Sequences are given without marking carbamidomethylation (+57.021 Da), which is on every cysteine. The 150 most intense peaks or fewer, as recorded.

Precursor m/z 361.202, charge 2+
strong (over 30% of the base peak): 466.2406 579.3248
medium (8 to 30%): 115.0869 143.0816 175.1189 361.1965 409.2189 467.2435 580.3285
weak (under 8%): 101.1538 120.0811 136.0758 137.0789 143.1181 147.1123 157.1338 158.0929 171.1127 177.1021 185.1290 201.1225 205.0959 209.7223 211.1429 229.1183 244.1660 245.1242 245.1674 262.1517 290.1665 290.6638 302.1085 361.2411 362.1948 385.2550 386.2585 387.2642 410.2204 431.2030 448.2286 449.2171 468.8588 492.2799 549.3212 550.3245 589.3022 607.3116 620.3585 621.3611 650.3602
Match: AAIGFSR
Certainty: very high
Other candidates: -
Modified residues: none
Chemical formula: C32H52N10O9
Theoretical neutral mass: 720.3919 Da
Share of listed intensity explained: 80%
Bond coverage: 6 of 6
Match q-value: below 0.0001
Organism: Liquorilactobacillus hordei
Precursor neutral mass: 720.389 Da
Fragment ions: y1 (175.1189), y2 (262.1517), y3 (409.2189), y4 (466.2406), y5 (579.3248), y5++ (290.1665), y6 (650.3602), b2 (143.0816), y1-NH3 (158.0929), y2-NH3 (245.1242), y4-H2O (448.2286), y4-NH3 (449.2171), a2 (115.0869), int. IG-CO (143.1181), int. AI-CO (157.1338), int. IG (171.1127), int. GF-CO (177.1021), int. AI (185.1290), int. GF (205.0959), imm. F (120.0811), y3 M+1 (410.2204), y4 M+1 (467.2435), y5 M+1 (580.3285)

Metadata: Conditions of this sample: organism: Liquorilactobacillus hordei; strain: TMW 1.1822; material: whole culture cells; treatment: none (single culture); time: 10 hour; medium: water kefir medium. The protease here was trypsin. Instrument = Q Exactive HF; fragmentation = HCD.